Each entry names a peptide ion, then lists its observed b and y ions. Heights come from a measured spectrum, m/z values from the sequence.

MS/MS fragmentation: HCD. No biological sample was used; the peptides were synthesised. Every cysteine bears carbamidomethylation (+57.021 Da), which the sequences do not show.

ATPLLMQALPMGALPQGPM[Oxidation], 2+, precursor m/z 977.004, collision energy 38
166.053 21 y1
173.092 2 b2
263.106 100 y2
270.145 3 b3
320.127 94 y3
383.229 10 b4
448.186 7 y4
496.313 8 b5
545.239 98 y5
627.353 4 b6
658.323 7 y6
755.412 7 b7
826.449 9 b8
939.533 3 b9
1014.475 4 y10

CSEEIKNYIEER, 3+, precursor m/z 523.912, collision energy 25
175.119 9 y1
217.106 1 y3++
248.070 29 b2
273.648 8 y4++
304.162 28 y2
355.179 6 y5++
374.171 3 b6++
377.113 11 b3
412.201 6 y6++
431.192 8 b7++
433.204 90 y3
476.248 33 y7++
506.155 34 b4
512.724 21 b8++
532.790 45 y8++
546.288 71 y4
569.266 3 b9++
597.312 26 y9++
619.239 19 b5
633.787 3 b10++
661.833 100 y10++
705.349 72 y11++
709.352 33 y5
747.334 6 b6
823.394 36 y6
861.377 9 b7
951.489 4 y7
1024.440 11 b8
1137.525 1 b9
1193.616 1 y9

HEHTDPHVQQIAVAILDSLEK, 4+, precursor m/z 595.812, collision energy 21
147.113 4 y1
352.695 8 y6++
403.851 10 b10+++
409.237 12 y7++
441.546 10 b11+++
444.755 8 y8++
465.225 27 b12+++
476.271 8 y4
494.290 5 y9++
498.248 9 b13+++
521.927 14 b14+++
591.298 41 y5
605.273 33 b10++
661.815 37 b11++
697.334 100 b12++
704.383 76 y6
705.380 26 y19+++
746.868 64 b13++
782.387 90 b14++
817.467 34 y7
838.929 21 b15++
888.504 24 y8
987.572 18 y9

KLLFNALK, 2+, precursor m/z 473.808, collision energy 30
147.113 26 y1
242.186 10 b2
260.197 10 y2
308.694 2 b5++
331.234 7 y3
344.213 1 b6++
355.270 6 b3
445.277 13 y4
502.339 2 b4
592.345 30 y5
616.382 5 b5
687.419 19 b6
705.429 100 y6
800.503 9 b7
818.513 73 y7

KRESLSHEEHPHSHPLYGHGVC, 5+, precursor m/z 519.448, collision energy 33
179.048 100 y1
278.117 4 y2
419.730 7 b7++
451.713 10 y8++
454.212 7 y12+++
472.197 4 y4
484.251 11 b8++
520.243 28 y9++
529.219 3 y5
548.773 9 b9++
564.605 11 b14+++
617.302 26 b10++
634.650 4 b16+++
665.829 6 b11++
692.282 12 y6
708.012 9 b18+++
734.358 9 b12++
777.874 6 b13++
805.366 5 y7
846.404 7 b14++
902.419 4 y8
1096.538 4 b9
1233.597 4 b10

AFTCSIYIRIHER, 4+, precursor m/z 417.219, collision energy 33
175.119 49 y1
219.113 15 b2
304.162 7 y2
320.160 4 b3
329.523 4 y7+++
355.706 5 y5++
367.217 1 y8+++
412.248 28 y6++
441.220 7 y3
449.571 2 y10+++
493.780 100 y7++
550.322 30 y8++
554.305 12 y4
593.838 100 y9++
673.854 48 y10++
724.377 11 y11++
823.490 2 y6

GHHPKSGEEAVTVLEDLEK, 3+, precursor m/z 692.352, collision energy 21
147.113 11 y1
195.088 30 b2
332.147 13 b3
415.699 4 b8++
473.758 8 y8++
480.220 5 b9++
504.266 6 y4
515.739 43 b10++
523.292 4 y9++
565.273 100 b11++
615.797 46 b12++
633.309 22 y5
665.331 38 b13++
721.873 21 b14++
746.393 53 y6
786.394 10 b15++
843.908 6 b16++
845.461 29 y7
872.454 28 y16++
900.450 4 b17++
940.984 36 y17++
946.509 61 y8
959.433 4 b9
964.971 6 b18++
1030.470 4 b10
1045.578 12 y9
1129.538 6 b11

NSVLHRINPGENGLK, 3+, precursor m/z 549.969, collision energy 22
147.113 14 y1
202.082 14 b2
301.151 26 b3
354.201 5 b6++
357.693 5 y7++
410.743 3 b7++
414.235 9 b4
467.764 18 b8++
471.256 9 y9++
551.294 5 b5
609.323 5 b11++
617.836 59 y11++
674.378 100 y12++
694.855 12 b13++
714.378 13 y7
723.912 45 y13++
751.397 16 b14++
828.421 6 y8

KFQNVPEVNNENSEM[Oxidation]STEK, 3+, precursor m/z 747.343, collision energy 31
147.113 12 y1
309.174 4 b5++
357.700 4 b6++
377.203 9 y3
404.229 9 b3
464.235 21 y4
518.272 9 b4
585.799 5 b10++
592.740 1 y10++
611.271 19 y5
617.341 100 b5
650.320 7 b11++
714.393 4 b6
740.313 17 y6
763.817 2 y13++
812.344 10 y14++
827.345 31 y7
843.436 58 b7
941.388 45 y8
942.504 20 b8
1056.547 10 b9
1070.431 15 y9
1170.590 3 b10
1184.474 10 y10
1298.516 8 y11
1397.585 2 y12
1623.680 1 y14

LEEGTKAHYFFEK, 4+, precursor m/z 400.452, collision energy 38
147.113 100 y1
243.134 19 b2
276.155 54 y2
423.224 64 y3
435.711 29 y6++
471.229 9 y7++
535.277 12 y8++
570.292 63 y4
614.311 15 y10++
658.341 12 b6
733.356 39 y5
870.414 16 y6
941.452 17 y7

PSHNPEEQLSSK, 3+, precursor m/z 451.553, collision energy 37
147.113 64 y1
185.092 14 b2
218.601 46 b4++
234.145 55 y2
267.127 15 b5++
321.177 75 y3
322.151 27 b3
331.648 21 b6++
396.170 12 b7++
434.261 30 y4
436.194 100 b4
562.320 24 y5
691.362 29 y6
820.405 11 y7

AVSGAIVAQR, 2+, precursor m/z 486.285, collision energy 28
171.113 39 b2
175.119 3 y1
258.145 6 b3
293.687 2 y5++
303.178 4 y2
315.166 3 b4
357.716 1 y7++
374.215 19 y3
386.203 8 b5
401.233 4 y8++
450.767 1 y9++
473.283 41 y4
499.287 4 b6
586.367 29 y5
598.356 1 b7
657.404 10 y6
669.393 1 b8
714.426 20 y7
797.452 1 b9
801.458 100 y8
900.526 1 y9

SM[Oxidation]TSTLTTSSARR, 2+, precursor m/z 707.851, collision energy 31
175.119 100 y1
235.075 36 b2
446.254 25 y8++
496.778 21 y9++
540.294 44 y10++
590.818 25 y11++
778.417 31 y7
891.501 29 y8